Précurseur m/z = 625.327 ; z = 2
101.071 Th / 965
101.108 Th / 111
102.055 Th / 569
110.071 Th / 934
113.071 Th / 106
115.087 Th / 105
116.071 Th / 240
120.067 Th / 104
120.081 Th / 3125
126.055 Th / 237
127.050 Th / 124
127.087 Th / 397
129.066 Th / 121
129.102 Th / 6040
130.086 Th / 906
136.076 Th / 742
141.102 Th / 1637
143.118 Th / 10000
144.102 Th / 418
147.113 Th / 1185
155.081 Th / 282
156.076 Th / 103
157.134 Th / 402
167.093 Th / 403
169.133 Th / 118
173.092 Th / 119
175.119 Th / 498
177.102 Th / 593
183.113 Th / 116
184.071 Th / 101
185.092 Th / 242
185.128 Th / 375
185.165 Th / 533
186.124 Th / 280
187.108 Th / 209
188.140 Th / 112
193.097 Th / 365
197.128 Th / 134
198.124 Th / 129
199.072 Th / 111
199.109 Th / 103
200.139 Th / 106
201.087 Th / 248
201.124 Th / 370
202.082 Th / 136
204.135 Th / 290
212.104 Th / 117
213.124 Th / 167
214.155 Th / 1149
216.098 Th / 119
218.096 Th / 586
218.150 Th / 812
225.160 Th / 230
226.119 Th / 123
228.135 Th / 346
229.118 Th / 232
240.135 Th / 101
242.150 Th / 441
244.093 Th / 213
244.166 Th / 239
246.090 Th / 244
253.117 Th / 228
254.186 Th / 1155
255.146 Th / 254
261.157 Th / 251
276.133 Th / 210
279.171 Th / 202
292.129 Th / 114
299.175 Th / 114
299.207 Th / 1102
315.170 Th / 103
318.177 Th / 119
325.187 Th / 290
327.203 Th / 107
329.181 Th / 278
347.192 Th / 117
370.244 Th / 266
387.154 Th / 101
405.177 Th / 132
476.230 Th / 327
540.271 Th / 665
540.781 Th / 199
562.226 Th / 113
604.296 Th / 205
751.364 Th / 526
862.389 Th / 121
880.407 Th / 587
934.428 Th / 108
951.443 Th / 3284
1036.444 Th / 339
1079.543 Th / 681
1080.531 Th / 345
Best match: (cam)-LKAEFQEEAK (prob. 0.90)
Mods: carbamidomethylation on the N-terminus
Molecular formula: C55H88N14O19
Calculated monoisotopic mass: 1248.6350 Da
Backbone bonds with an ion: 9 of 9
Measured neutral mass: 1248.639 Da
Order taken from the database: none
Identified fragments: 143.12 (a1), 129.10 (y1-18), 951.44 (y8), 120.08 (immonium F), 147.11 (y1), 299.21 (b2), 101.07 (immonium Q), 130.09 (y1-17), 218.15 (y2), 1079.54 (y9), 540.27 (y9(2+)), 880.41 (y7), 102.06 (immonium E), 751.36 (y6), 201.12 (y2-17), 476.23 (y4), 329.18 (y3-18), 370.24 (b3), 201.09 (int AE), 276.13 (int FQ), 604.30 (y5), 405.18 (int EFQ), 862.39 (y7-18), 173.09 (int AE-28), 347.19 (y3), 101.11 (immonium K), 934.43 (y8-17), 200.14 (y2-18), 315.17 (b5-17(2+)), 387.15 (int QEE)

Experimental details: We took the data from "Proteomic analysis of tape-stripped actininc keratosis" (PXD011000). This one is from Homo sapiens. The sample: material: skin stratum corneum (tape strip); clinical group: actinic keratosis lesion. Cleaved with trypsin. For these measurements the instrument was Q Exactive and fragmentation was done by HCD.